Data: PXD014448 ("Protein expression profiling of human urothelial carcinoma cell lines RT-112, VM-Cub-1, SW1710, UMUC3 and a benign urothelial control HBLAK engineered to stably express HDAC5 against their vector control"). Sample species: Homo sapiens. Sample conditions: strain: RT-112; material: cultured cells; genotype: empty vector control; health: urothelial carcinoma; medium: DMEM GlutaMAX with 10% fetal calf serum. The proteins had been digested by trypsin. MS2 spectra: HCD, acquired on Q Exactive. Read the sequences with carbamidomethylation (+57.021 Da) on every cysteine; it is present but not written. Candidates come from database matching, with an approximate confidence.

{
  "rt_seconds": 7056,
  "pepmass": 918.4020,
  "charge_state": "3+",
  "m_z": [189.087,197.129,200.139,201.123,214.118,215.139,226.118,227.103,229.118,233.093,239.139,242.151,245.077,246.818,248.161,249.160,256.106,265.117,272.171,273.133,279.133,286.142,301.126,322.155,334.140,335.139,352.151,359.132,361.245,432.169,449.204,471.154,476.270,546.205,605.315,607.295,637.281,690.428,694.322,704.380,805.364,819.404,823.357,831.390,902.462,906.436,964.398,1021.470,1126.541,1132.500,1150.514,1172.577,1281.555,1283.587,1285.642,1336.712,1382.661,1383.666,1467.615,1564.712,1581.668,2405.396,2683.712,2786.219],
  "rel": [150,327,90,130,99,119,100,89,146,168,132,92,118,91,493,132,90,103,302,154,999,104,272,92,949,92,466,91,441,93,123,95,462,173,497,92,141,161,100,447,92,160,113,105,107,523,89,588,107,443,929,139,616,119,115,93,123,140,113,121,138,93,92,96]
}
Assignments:
- y2, 248.161
- y3, 361.245
- y4, 476.270
- y5, 605.315
- y6, 704.380
- y7, 819.404
- y8, 906.436
- y9, 1021.470
- y10, 1150.514
- y11, 1281.555
- y12, 1467.615
- y13, 1581.668
- b2, 189.087
- b3, 352.151
- b6, 637.281
- b7, 823.357
- y10-H2O, 1132.500
- b3-H2O, 334.140
- b7-H2O, 805.364
- int LT-H2O, 197.129
- int VE-CO, 201.123
- int VN, 214.118
- int LT, 215.139
- int VE, 229.118
- int ED, 245.077
- int TY, 265.117
- int NW-CO, 273.133
- int LGD, 286.142
- int NW, 301.126
- int GDW, 359.132
- int NWM, 432.169
- int YLGD, 449.204
Possible peptides:
- STYLGDWYSVNWMEDSDVEDLTK (secure, 99%)
Mods: none
Calculated mass: 2752.1850 Da
Cleavages seen: 16 of 22
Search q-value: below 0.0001
Protein: Legumain (LGMN, Q99538)